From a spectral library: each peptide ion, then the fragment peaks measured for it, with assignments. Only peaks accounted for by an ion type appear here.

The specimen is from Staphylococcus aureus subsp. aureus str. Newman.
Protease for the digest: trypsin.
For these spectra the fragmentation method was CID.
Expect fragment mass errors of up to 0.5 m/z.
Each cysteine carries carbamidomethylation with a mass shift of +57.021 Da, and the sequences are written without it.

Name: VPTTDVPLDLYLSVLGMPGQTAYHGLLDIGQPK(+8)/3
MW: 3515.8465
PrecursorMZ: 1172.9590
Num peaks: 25
437.3 25 y4
514.4 35 b5
550.5 21 y5
613.5 32 b6
852.1 224 y16++
917.6 38 y17++
946.3 170 y18++
948.7 27 y9
1002.6 66 y19++
1051.6 35 b10
1052.6 19 b10 iso1
1085.8 25 y10
1095.9 49 y21++
1140.3 149 y32+++
1233.7 81 y23++
1290.7 98 y24++
1453.2 999 y27++
1484.6 29 b28++
1502.7 157 y28++
1610.8 90 y30++
1661.3 103 y31++
1703.0 147 y16
1704.0 148 y16 iso1
1891.1 53 y18
1892.0 24 y18 iso1
Assignment confidence: 99%

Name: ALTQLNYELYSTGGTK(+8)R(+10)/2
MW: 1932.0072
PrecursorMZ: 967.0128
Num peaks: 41
479.4 66 y4
510.4 66 b5-NH3
527.4 47 b5
536.4 159 y5
637.5 161 y6
641.5 53 b6
724.5 794 y7
725.5 51 y7 iso1
760.7 161 y13++
786.6 78 b7-H2O
787.5 159 b7-NH3
804.5 74 b7
824.7 171 y14++
869.6 86 y8-H2O
874.9 971 y15++ or b16++
887.6 934 y8
888.6 99 y8 iso1
915.6 87 b8-H2O
916.5 89 b8-NH3
931.8 162 y16++
933.5 210 b8
958.0 183 p-H2O++
982.6 59 y9-H2O
1000.6 646 y9
1001.6 101 y9 iso1
1028.6 125 b9-H2O
1029.7 92 b9-H2O iso1
1046.6 104 b9
1047.6 64 b9 iso1
1111.7 121 y10-H2O
1129.7 917 y10
1130.8 114 y10 iso1
1209.6 104 b10
1292.8 644 y11
1293.8 84 y11 iso1
1296.7 54 b11
1389.8 205 y12-NH3
1406.9 999 y12
1407.9 210 y12 iso1
1520.0 372 y13
1520.9 105 y13 iso1
Assignment confidence: 99%

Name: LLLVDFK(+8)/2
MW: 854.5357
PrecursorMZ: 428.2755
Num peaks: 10
199.1 206 a2
227.1 221 b2
302.2 104 y2
315.1 22 y5++
340.3 54 b3
417.4 24 y3
516.4 124 y4
554.4 97 b5
629.5 999 y5
742.6 45 y6
Assignment confidence: 99%

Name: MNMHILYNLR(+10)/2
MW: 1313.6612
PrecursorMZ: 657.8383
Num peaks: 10
412.3 200 y3
470.2 657 y7++
514.3 215 b4
575.2 462 y4
627.4 519 b5
688.5 999 y5
740.4 209 b6
801.6 873 y6
938.5 697 y7
939.6 479 y7 iso1
Assignment confidence: 99%